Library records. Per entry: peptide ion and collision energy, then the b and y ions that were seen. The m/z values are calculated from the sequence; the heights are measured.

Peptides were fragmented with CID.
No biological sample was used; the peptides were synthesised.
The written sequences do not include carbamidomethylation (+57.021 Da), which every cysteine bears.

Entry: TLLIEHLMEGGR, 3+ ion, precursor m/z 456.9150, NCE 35
productMz:175.119 | relInt:1 | annotation:y1
productMz:209.606 | relInt:1 | annotation:y4^2
productMz:215.139 | relInt:9 | annotation:b2
productMz:232.140 | relInt:1 | annotation:y2
productMz:275.126 | relInt:1 | annotation:y5^2
productMz:289.162 | relInt:1 | annotation:y3
productMz:328.223 | relInt:2 | annotation:b3
productMz:331.668 | relInt:1 | annotation:y6^2
productMz:354.208 | relInt:1 | annotation:b6^2
productMz:400.198 | relInt:1 | annotation:y7^2
productMz:410.750 | relInt:1 | annotation:b7^2
productMz:418.204 | relInt:1 | annotation:y4
productMz:441.307 | relInt:1 | annotation:b4
productMz:464.719 | relInt:1 | annotation:y8^2
productMz:476.270 | relInt:1 | annotation:b8^2
productMz:521.261 | relInt:15 | annotation:y9^2
productMz:540.792 | relInt:1 | annotation:b9^2
productMz:549.245 | relInt:1 | annotation:y5
productMz:569.302 | relInt:1 | annotation:b10^2
productMz:570.350 | relInt:1 | annotation:b5
productMz:577.803 | relInt:100 | annotation:y10^2
productMz:634.345 | relInt:1 | annotation:y11^2
productMz:662.329 | relInt:1 | annotation:y6
productMz:707.409 | relInt:1 | annotation:b6
productMz:799.388 | relInt:1 | annotation:y7
productMz:820.493 | relInt:1 | annotation:b7
productMz:928.431 | relInt:1 | annotation:y8
productMz:951.533 | relInt:1 | annotation:b8

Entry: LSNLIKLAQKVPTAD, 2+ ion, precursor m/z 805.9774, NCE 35
productMz:306.130 | relInt:2 | annotation:y3
productMz:315.166 | relInt:4 | annotation:b3
productMz:391.760 | relInt:1 | annotation:b7^2
productMz:403.182 | relInt:54 | annotation:y4
productMz:415.224 | relInt:1 | annotation:y8^2
productMz:427.279 | relInt:4 | annotation:b8^2
productMz:428.250 | relInt:9 | annotation:b4
productMz:491.308 | relInt:1 | annotation:b9^2
productMz:502.251 | relInt:8 | annotation:y5
productMz:535.814 | relInt:2 | annotation:y10^2
productMz:541.334 | relInt:9 | annotation:b5
productMz:555.356 | relInt:1 | annotation:b10^2
productMz:592.356 | relInt:1 | annotation:y11^2
productMz:604.890 | relInt:7 | annotation:b11^2
productMz:630.346 | relInt:9 | annotation:y6
productMz:653.416 | relInt:6 | annotation:b12^2
productMz:669.429 | relInt:4 | annotation:b6
productMz:703.940 | relInt:9 | annotation:b13^2
productMz:705.919 | relInt:4 | annotation:y13^2
productMz:739.459 | relInt:16 | annotation:b14^2
productMz:749.435 | relInt:5 | annotation:y14^2
productMz:758.404 | relInt:7 | annotation:y7
productMz:782.513 | relInt:18 | annotation:b7
productMz:829.441 | relInt:9 | annotation:y8
productMz:853.551 | relInt:10 | annotation:b8
productMz:942.525 | relInt:11 | annotation:y9
productMz:981.609 | relInt:11 | annotation:b9
productMz:1070.620 | relInt:17 | annotation:y10
productMz:1109.704 | relInt:13 | annotation:b10
productMz:1183.704 | relInt:5 | annotation:y11
productMz:1208.772 | relInt:100 | annotation:b11
productMz:1296.789 | relInt:1 | annotation:y12
productMz:1305.825 | relInt:1 | annotation:b12
productMz:1406.873 | relInt:1 | annotation:b13
productMz:1410.832 | relInt:1 | annotation:y13
productMz:1497.864 | relInt:1 | annotation:y14

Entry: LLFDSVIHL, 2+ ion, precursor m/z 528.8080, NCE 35
productMz:227.175 | relInt:79 | annotation:b2
productMz:241.160 | relInt:1 | annotation:y4^2
productMz:269.161 | relInt:4 | annotation:y2
productMz:342.190 | relInt:1 | annotation:y6^2
productMz:374.244 | relInt:8 | annotation:b3
productMz:382.245 | relInt:9 | annotation:y3
productMz:415.724 | relInt:28 | annotation:y7^2
productMz:463.261 | relInt:70 | annotation:b8^2
productMz:472.266 | relInt:10 | annotation:y8^2
productMz:481.313 | relInt:4 | annotation:y4
productMz:489.271 | relInt:8 | annotation:b4
productMz:568.345 | relInt:5 | annotation:y5
productMz:576.303 | relInt:3 | annotation:b5
productMz:675.371 | relInt:2 | annotation:b6
productMz:683.372 | relInt:18 | annotation:y6
productMz:788.455 | relInt:1 | annotation:b7
productMz:830.441 | relInt:100 | annotation:y7
productMz:925.514 | relInt:22 | annotation:b8
productMz:943.525 | relInt:3 | annotation:y8

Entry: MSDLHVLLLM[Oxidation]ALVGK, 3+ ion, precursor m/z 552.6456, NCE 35
productMz:204.134 | relInt:7 | annotation:y2
productMz:219.080 | relInt:2 | annotation:b2
productMz:244.166 | relInt:1 | annotation:y5^2
productMz:292.628 | relInt:1 | annotation:b5^2
productMz:303.203 | relInt:9 | annotation:y3
productMz:317.683 | relInt:3 | annotation:y6^2
productMz:334.107 | relInt:1 | annotation:b3
productMz:342.163 | relInt:4 | annotation:b6^2
productMz:374.225 | relInt:13 | annotation:y7^2
productMz:398.705 | relInt:4 | annotation:b7^2
productMz:416.287 | relInt:6 | annotation:y4
productMz:430.767 | relInt:9 | annotation:y8^2
productMz:447.191 | relInt:1 | annotation:b4
productMz:455.247 | relInt:11 | annotation:b8^2
productMz:487.309 | relInt:18 | annotation:y9^2
productMz:487.324 | relInt:18 | annotation:y5
productMz:511.789 | relInt:10 | annotation:b9^2
productMz:536.844 | relInt:10 | annotation:y10^2
productMz:584.250 | relInt:3 | annotation:b5
productMz:585.307 | relInt:11 | annotation:b10^2
productMz:605.373 | relInt:3 | annotation:y11^2
productMz:620.825 | relInt:15 | annotation:b11^2
productMz:634.359 | relInt:29 | annotation:y6
productMz:661.915 | relInt:7 | annotation:y12^2
productMz:677.367 | relInt:14 | annotation:b12^2
productMz:683.318 | relInt:4 | annotation:b6
productMz:719.429 | relInt:15 | annotation:y13^2
productMz:726.901 | relInt:16 | annotation:b13^2
productMz:747.443 | relInt:18 | annotation:y7
productMz:755.412 | relInt:2 | annotation:b14^2
productMz:762.945 | relInt:100 | annotation:y14^2
productMz:796.402 | relInt:9 | annotation:b7
productMz:860.527 | relInt:10 | annotation:y8
productMz:909.486 | relInt:13 | annotation:b8
productMz:973.611 | relInt:4 | annotation:y9
productMz:1022.570 | relInt:2 | annotation:b9
productMz:1072.680 | relInt:1 | annotation:y10
productMz:1169.606 | relInt:1 | annotation:b10
productMz:1240.643 | relInt:1 | annotation:b11
productMz:1322.823 | relInt:1 | annotation:y12
productMz:1353.727 | relInt:1 | annotation:b12

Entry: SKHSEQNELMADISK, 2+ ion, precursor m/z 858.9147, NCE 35
productMz:347.229 | relInt:7 | annotation:y3
productMz:353.193 | relInt:1 | annotation:b3
productMz:389.212 | relInt:1 | annotation:y7^2
productMz:406.188 | relInt:1 | annotation:b7^2
productMz:440.225 | relInt:1 | annotation:b4
productMz:462.256 | relInt:5 | annotation:y4
productMz:527.252 | relInt:1 | annotation:b9^2
productMz:533.293 | relInt:7 | annotation:y5
productMz:569.268 | relInt:4 | annotation:b5
productMz:592.772 | relInt:2 | annotation:b10^2
productMz:628.290 | relInt:1 | annotation:b11^2
productMz:639.306 | relInt:1 | annotation:y11^2
productMz:664.333 | relInt:10 | annotation:y6
productMz:685.804 | relInt:11 | annotation:b12^2
productMz:697.326 | relInt:4 | annotation:b6
productMz:742.346 | relInt:30 | annotation:b13^2
productMz:751.351 | relInt:100 | annotation:y13^2
productMz:777.417 | relInt:8 | annotation:y7
productMz:785.862 | relInt:6 | annotation:b14^2
productMz:811.369 | relInt:5 | annotation:b7
productMz:815.399 | relInt:10 | annotation:y14^2
productMz:906.460 | relInt:3 | annotation:y8
productMz:940.412 | relInt:5 | annotation:b8
productMz:1020.503 | relInt:5 | annotation:y9
productMz:1053.496 | relInt:5 | annotation:b9
productMz:1148.562 | relInt:7 | annotation:y10
productMz:1184.536 | relInt:7 | annotation:b10
productMz:1255.574 | relInt:5 | annotation:b11
productMz:1277.604 | relInt:5 | annotation:y11
productMz:1364.636 | relInt:16 | annotation:y12
productMz:1370.600 | relInt:8 | annotation:b12
productMz:1483.685 | relInt:5 | annotation:b13
productMz:1501.695 | relInt:3 | annotation:y13
productMz:1570.717 | relInt:1 | annotation:b14

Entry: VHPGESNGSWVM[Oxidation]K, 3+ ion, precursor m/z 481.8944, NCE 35
productMz:147.113 | relInt:10 | annotation:y1
productMz:197.112 | relInt:1 | annotation:y3^2
productMz:237.135 | relInt:83 | annotation:b2
productMz:260.629 | relInt:3 | annotation:b5^2
productMz:290.152 | relInt:27 | annotation:y4^2
productMz:294.148 | relInt:22 | annotation:y2
productMz:304.145 | relInt:6 | annotation:b6^2
productMz:333.668 | relInt:17 | annotation:y5^2
productMz:361.167 | relInt:41 | annotation:b7^2
productMz:362.178 | relInt:32 | annotation:y6^2
productMz:389.678 | relInt:25 | annotation:b8^2
productMz:391.209 | relInt:1 | annotation:b4
productMz:393.217 | relInt:82 | annotation:y3
productMz:419.200 | relInt:26 | annotation:y7^2
productMz:433.194 | relInt:61 | annotation:b9^2
productMz:462.716 | relInt:20 | annotation:y8^2
productMz:520.251 | relInt:14 | annotation:b5
productMz:526.233 | relInt:25 | annotation:b10^2
productMz:527.237 | relInt:4 | annotation:y9^2
productMz:575.767 | relInt:14 | annotation:b11^2
productMz:579.296 | relInt:100 | annotation:y4
productMz:604.274 | relInt:35 | annotation:y11^2
productMz:607.283 | relInt:13 | annotation:b6
productMz:649.285 | relInt:51 | annotation:b12^2
productMz:666.328 | relInt:21 | annotation:y5
productMz:672.804 | relInt:2 | annotation:y12^2
productMz:721.326 | relInt:19 | annotation:b7
productMz:723.349 | relInt:31 | annotation:y6
productMz:778.348 | relInt:6 | annotation:b8
productMz:837.392 | relInt:1 | annotation:y7
productMz:865.380 | relInt:5 | annotation:b9

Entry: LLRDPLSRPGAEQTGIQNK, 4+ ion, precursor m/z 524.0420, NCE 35
productMz:192.142 | relInt:1 | annotation:b3^2
productMz:195.111 | relInt:2 | annotation:y3^2
productMz:227.175 | relInt:3 | annotation:b2
productMz:249.655 | relInt:7 | annotation:b4^2
productMz:261.156 | relInt:6 | annotation:y2
productMz:280.164 | relInt:7 | annotation:y5^2
productMz:298.182 | relInt:5 | annotation:b5^2
productMz:330.687 | relInt:18 | annotation:y6^2
productMz:350.214 | relInt:1 | annotation:b9^3
productMz:354.724 | relInt:20 | annotation:b6^2
productMz:369.221 | relInt:3 | annotation:b10^3
productMz:383.277 | relInt:2 | annotation:b3
productMz:389.214 | relInt:17 | annotation:y3
productMz:394.717 | relInt:11 | annotation:y7^2
productMz:398.240 | relInt:5 | annotation:b7^2
productMz:459.238 | relInt:5 | annotation:y8^2
productMz:462.576 | relInt:8 | annotation:y13^3
productMz:476.290 | relInt:10 | annotation:b8^2
productMz:478.600 | relInt:41 | annotation:b13^3
productMz:498.303 | relInt:82 | annotation:b4
productMz:500.271 | relInt:27 | annotation:y14^3
productMz:502.298 | relInt:51 | annotation:y4
productMz:512.283 | relInt:100 | annotation:b14^3
productMz:523.267 | relInt:1 | annotation:y10^2
productMz:531.290 | relInt:6 | annotation:b15^3
productMz:532.622 | relInt:15 | annotation:y15^3
productMz:553.327 | relInt:14 | annotation:b10^2
productMz:559.320 | relInt:75 | annotation:y5
productMz:568.985 | relInt:27 | annotation:b16^3
productMz:571.794 | relInt:9 | annotation:y11^2
productMz:588.846 | relInt:17 | annotation:b11^2
productMz:595.356 | relInt:18 | annotation:b5
productMz:611.671 | relInt:14 | annotation:b17^3
productMz:622.998 | relInt:18 | annotation:y17^3
productMz:649.685 | relInt:31 | annotation:b18^3
productMz:649.844 | relInt:31 | annotation:y12^2
productMz:653.367 | relInt:75 | annotation:b12^2
productMz:660.367 | relInt:48 | annotation:y6
productMz:660.692 | relInt:48 | annotation:y18^3
productMz:693.360 | relInt:22 | annotation:y13^2
productMz:708.440 | relInt:8 | annotation:b6
productMz:717.397 | relInt:63 | annotation:b13^2
productMz:749.902 | relInt:4 | annotation:y14^2
productMz:767.920 | relInt:13 | annotation:b14^2
productMz:788.426 | relInt:4 | annotation:y7
productMz:795.472 | relInt:2 | annotation:b7
productMz:796.431 | relInt:16 | annotation:b15^2
productMz:798.429 | relInt:6 | annotation:y15^2
productMz:852.973 | relInt:3 | annotation:b16^2
productMz:917.469 | relInt:1 | annotation:y8
productMz:974.024 | relInt:1 | annotation:b18^2
productMz:990.535 | relInt:1 | annotation:y18^2

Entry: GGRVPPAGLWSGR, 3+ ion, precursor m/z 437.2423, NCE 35
productMz:136.079 | relInt:1 | annotation:b3^2
productMz:160.090 | relInt:1 | annotation:y3^2
productMz:175.119 | relInt:6 | annotation:y1
productMz:232.140 | relInt:6 | annotation:y2
productMz:234.140 | relInt:2 | annotation:b5^2
productMz:253.130 | relInt:11 | annotation:y4^2
productMz:271.151 | relInt:5 | annotation:b3
productMz:282.666 | relInt:5 | annotation:b6^2
productMz:309.672 | relInt:8 | annotation:y5^2
productMz:318.185 | relInt:11 | annotation:b7^2
productMz:319.172 | relInt:24 | annotation:y3
productMz:338.182 | relInt:11 | annotation:y6^2
productMz:346.696 | relInt:7 | annotation:b8^2
productMz:370.220 | relInt:3 | annotation:b4
productMz:373.701 | relInt:4 | annotation:y7^2
productMz:403.238 | relInt:100 | annotation:b9^2
productMz:422.227 | relInt:8 | annotation:y8^2
productMz:467.272 | relInt:1 | annotation:b5
productMz:470.754 | relInt:3 | annotation:y9^2
productMz:496.277 | relInt:19 | annotation:b10^2
productMz:505.252 | relInt:58 | annotation:y4
productMz:520.288 | relInt:3 | annotation:y10^2
productMz:539.793 | relInt:9 | annotation:b11^2
productMz:564.325 | relInt:3 | annotation:b6
productMz:568.304 | relInt:1 | annotation:b12^2
productMz:598.338 | relInt:14 | annotation:y11^2
productMz:618.336 | relInt:4 | annotation:y5
productMz:626.849 | relInt:4 | annotation:y12^2
productMz:635.362 | relInt:7 | annotation:b7
productMz:675.357 | relInt:5 | annotation:y6
productMz:692.384 | relInt:9 | annotation:b8
productMz:746.394 | relInt:2 | annotation:y7
productMz:805.468 | relInt:8 | annotation:b9
productMz:843.447 | relInt:1 | annotation:y8
productMz:940.500 | relInt:1 | annotation:y9

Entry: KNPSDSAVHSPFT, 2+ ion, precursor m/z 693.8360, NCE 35
productMz:243.145 | relInt:8 | annotation:b2
productMz:267.134 | relInt:4 | annotation:y2
productMz:315.148 | relInt:1 | annotation:b6^2
productMz:340.198 | relInt:1 | annotation:b3
productMz:344.177 | relInt:1 | annotation:y6^2
productMz:364.187 | relInt:27 | annotation:y3
productMz:400.201 | relInt:1 | annotation:b8^2
productMz:423.211 | relInt:1 | annotation:y8^2
productMz:427.230 | relInt:1 | annotation:b4
productMz:451.219 | relInt:19 | annotation:y4
productMz:468.730 | relInt:6 | annotation:b9^2
productMz:480.725 | relInt:1 | annotation:y9^2
productMz:512.246 | relInt:8 | annotation:b10^2
productMz:524.241 | relInt:2 | annotation:y10^2
productMz:542.257 | relInt:20 | annotation:b5
productMz:560.773 | relInt:7 | annotation:b11^2
productMz:572.767 | relInt:8 | annotation:y11^2
productMz:588.278 | relInt:21 | annotation:y5
productMz:629.789 | relInt:30 | annotation:y12^2
productMz:634.307 | relInt:100 | annotation:b12^2
productMz:687.346 | relInt:2 | annotation:y6
productMz:700.326 | relInt:1 | annotation:b7
productMz:758.383 | relInt:3 | annotation:y7
productMz:799.394 | relInt:22 | annotation:b8
productMz:845.415 | relInt:21 | annotation:y8
productMz:936.453 | relInt:40 | annotation:b9
productMz:960.442 | relInt:6 | annotation:y9
productMz:1023.485 | relInt:67 | annotation:b10
productMz:1047.474 | relInt:3 | annotation:y10
productMz:1120.538 | relInt:1 | annotation:b11
productMz:1144.527 | relInt:52 | annotation:y11
productMz:1258.570 | relInt:14 | annotation:y12
productMz:1267.607 | relInt:1 | annotation:b12

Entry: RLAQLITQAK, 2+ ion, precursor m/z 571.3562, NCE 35
productMz:218.150 | relInt:23 | annotation:y2
productMz:270.192 | relInt:2 | annotation:b2
productMz:291.690 | relInt:3 | annotation:b5^2
productMz:337.216 | relInt:1 | annotation:y6^2
productMz:341.230 | relInt:5 | annotation:b3
productMz:346.208 | relInt:6 | annotation:y3
productMz:348.232 | relInt:8 | annotation:b6^2
productMz:398.756 | relInt:19 | annotation:b7^2
productMz:401.245 | relInt:1 | annotation:y7^2
productMz:447.256 | relInt:58 | annotation:y4
productMz:462.785 | relInt:6 | annotation:b8^2
productMz:469.288 | relInt:23 | annotation:b4
productMz:493.306 | relInt:1 | annotation:y9^2
productMz:498.303 | relInt:23 | annotation:b9^2
productMz:560.340 | relInt:21 | annotation:y5
productMz:582.372 | relInt:50 | annotation:b5
productMz:673.424 | relInt:9 | annotation:y6
productMz:695.456 | relInt:100 | annotation:b6
productMz:796.504 | relInt:38 | annotation:b7
productMz:801.483 | relInt:2 | annotation:y7
productMz:872.520 | relInt:4 | annotation:y8
productMz:924.562 | relInt:64 | annotation:b8
productMz:985.604 | relInt:9 | annotation:y9
productMz:995.600 | relInt:74 | annotation:b9

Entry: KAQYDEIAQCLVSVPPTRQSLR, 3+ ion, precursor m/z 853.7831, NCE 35
productMz:246.134 | relInt:1 | annotation:b4^2
productMz:252.150 | relInt:1 | annotation:y4^2
productMz:288.203 | relInt:1 | annotation:y2
productMz:328.198 | relInt:2 | annotation:b3
productMz:330.201 | relInt:1 | annotation:y5^2
productMz:368.169 | relInt:1 | annotation:b6^2
productMz:375.235 | relInt:1 | annotation:y3
productMz:429.251 | relInt:2 | annotation:y7^2
productMz:460.230 | relInt:1 | annotation:b8^2
productMz:477.778 | relInt:12 | annotation:y8^2
productMz:491.261 | relInt:3 | annotation:b4
productMz:503.294 | relInt:2 | annotation:y4
productMz:524.259 | relInt:1 | annotation:b9^2
productMz:527.312 | relInt:3 | annotation:y9^2
productMz:570.828 | relInt:9 | annotation:y10^2
productMz:604.274 | relInt:2 | annotation:b10^2
productMz:606.288 | relInt:8 | annotation:b5
productMz:620.362 | relInt:6 | annotation:y11^2
productMz:659.395 | relInt:1 | annotation:y5
productMz:660.816 | relInt:2 | annotation:b11^2
productMz:676.904 | relInt:5 | annotation:y12^2
productMz:710.350 | relInt:1 | annotation:b12^2
productMz:735.331 | relInt:6 | annotation:b6
productMz:753.867 | relInt:4 | annotation:b13^2
productMz:756.919 | relInt:14 | annotation:y13^2
productMz:803.401 | relInt:2 | annotation:b14^2
productMz:820.949 | relInt:13 | annotation:y14^2
productMz:848.415 | relInt:1 | annotation:b7
productMz:856.467 | relInt:4 | annotation:y15^2
productMz:857.495 | relInt:1 | annotation:y7
productMz:900.453 | relInt:1 | annotation:b16^2
productMz:913.009 | relInt:23 | annotation:y16^2
productMz:919.452 | relInt:3 | annotation:b8
productMz:954.548 | relInt:9 | annotation:y8
productMz:977.531 | relInt:69 | annotation:y17^2
productMz:1029.028 | relInt:2 | annotation:b18^2
productMz:1035.044 | relInt:63 | annotation:y18^2
productMz:1047.510 | relInt:3 | annotation:b9
productMz:1053.616 | relInt:2 | annotation:y9
productMz:1116.576 | relInt:88 | annotation:y19^2
productMz:1136.573 | relInt:2 | annotation:b20^2
productMz:1140.648 | relInt:1 | annotation:y10
productMz:1180.605 | relInt:47 | annotation:y20^2
productMz:1193.115 | relInt:4 | annotation:b21^2
productMz:1207.541 | relInt:5 | annotation:b10
productMz:1216.124 | relInt:100 | annotation:y21^2
productMz:1239.717 | relInt:1 | annotation:y11
productMz:1320.625 | relInt:1 | annotation:b11
productMz:1352.801 | relInt:1 | annotation:y12
productMz:1419.694 | relInt:1 | annotation:b12
productMz:1506.726 | relInt:1 | annotation:b13
productMz:1512.832 | relInt:1 | annotation:y13
productMz:1605.794 | relInt:2 | annotation:b14

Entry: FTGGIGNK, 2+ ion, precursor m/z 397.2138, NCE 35
productMz:147.113 | relInt:2 | annotation:y1
productMz:216.134 | relInt:1 | annotation:y4^2
productMz:249.123 | relInt:41 | annotation:b2
productMz:261.156 | relInt:3 | annotation:y2
productMz:273.156 | relInt:1 | annotation:y6^2
productMz:306.145 | relInt:2 | annotation:b3
productMz:318.177 | relInt:9 | annotation:y3
productMz:323.680 | relInt:2 | annotation:y7^2
productMz:363.166 | relInt:2 | annotation:b4
productMz:431.261 | relInt:6 | annotation:y4
productMz:476.250 | relInt:6 | annotation:b5
productMz:488.283 | relInt:5 | annotation:y5
productMz:533.272 | relInt:2 | annotation:b6
productMz:545.304 | relInt:100 | annotation:y6
productMz:646.352 | relInt:13 | annotation:y7
productMz:647.315 | relInt:6 | annotation:b7

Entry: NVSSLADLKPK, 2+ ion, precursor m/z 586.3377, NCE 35
productMz:214.119 | relInt:17 | annotation:b2
productMz:244.166 | relInt:19 | annotation:y2
productMz:301.151 | relInt:4 | annotation:b3
productMz:336.208 | relInt:1 | annotation:y6^2
productMz:372.261 | relInt:9 | annotation:y3
productMz:388.183 | relInt:1 | annotation:b4
productMz:392.750 | relInt:2 | annotation:y7^2
productMz:436.266 | relInt:2 | annotation:y8^2
productMz:479.782 | relInt:43 | annotation:y9^2
productMz:485.345 | relInt:31 | annotation:y4
productMz:501.267 | relInt:4 | annotation:b5
productMz:513.285 | relInt:1 | annotation:b10^2
productMz:529.316 | relInt:11 | annotation:y10^2
productMz:572.304 | relInt:4 | annotation:b6
productMz:600.372 | relInt:15 | annotation:y5
productMz:671.409 | relInt:41 | annotation:y6
productMz:687.331 | relInt:13 | annotation:b7
productMz:784.493 | relInt:17 | annotation:y7
productMz:800.415 | relInt:10 | annotation:b8
productMz:871.525 | relInt:26 | annotation:y8
productMz:928.510 | relInt:5 | annotation:b9
productMz:958.557 | relInt:100 | annotation:y9
productMz:1025.563 | relInt:1 | annotation:b10
productMz:1057.625 | relInt:1 | annotation:y10

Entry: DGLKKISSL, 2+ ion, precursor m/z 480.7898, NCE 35
productMz:173.056 | relInt:2 | annotation:b2
productMz:219.134 | relInt:4 | annotation:y2
productMz:274.176 | relInt:1 | annotation:y5^2
productMz:286.140 | relInt:2 | annotation:b3
productMz:306.166 | relInt:2 | annotation:y3
productMz:328.211 | relInt:1 | annotation:b6^2
productMz:338.224 | relInt:3 | annotation:y6^2
productMz:371.727 | relInt:1 | annotation:b7^2
productMz:394.766 | relInt:5 | annotation:y7^2
productMz:414.235 | relInt:8 | annotation:b4
productMz:415.243 | relInt:5 | annotation:b8^2
productMz:419.250 | relInt:1 | annotation:y4
productMz:423.276 | relInt:100 | annotation:y8^2
productMz:542.330 | relInt:2 | annotation:b5
productMz:547.345 | relInt:10 | annotation:y5
productMz:655.414 | relInt:5 | annotation:b6
productMz:675.440 | relInt:13 | annotation:y6
productMz:742.446 | relInt:4 | annotation:b7
productMz:788.524 | relInt:1 | annotation:y7
productMz:829.478 | relInt:2 | annotation:b8
productMz:845.545 | relInt:1 | annotation:y8